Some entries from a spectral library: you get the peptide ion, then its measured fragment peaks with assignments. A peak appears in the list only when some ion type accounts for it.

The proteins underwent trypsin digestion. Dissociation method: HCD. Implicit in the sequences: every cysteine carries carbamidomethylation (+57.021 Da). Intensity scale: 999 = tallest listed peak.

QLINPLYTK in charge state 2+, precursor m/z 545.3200
129.102 999 y1-H2O
130.087 420 y1-NH3
136.076 921 Imm-Y
147.113 793 y1
214.156 448 a2
224.139 165 b2-H2O
248.161 315 y2
325.188 164 int(INP)
411.224 250 y3
451.266 252 b4-H2O
536.315 312 precursor-H2O++
621.365 592 y5
661.408 212 b6-H2O
735.408 297 y6
848.486 388 y7
Reliability: 99%

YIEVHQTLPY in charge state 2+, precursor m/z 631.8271
136.076 372 Imm-Y
249.160 181 a2
277.155 71 b2
279.134 999 y2
614.334 62 a5
642.323 75 b5
770.386 102 b6
853.419 137 b7-H2O
871.432 148 b7
966.501 89 b8-H2O
984.522 70 b8
Reliability: 99%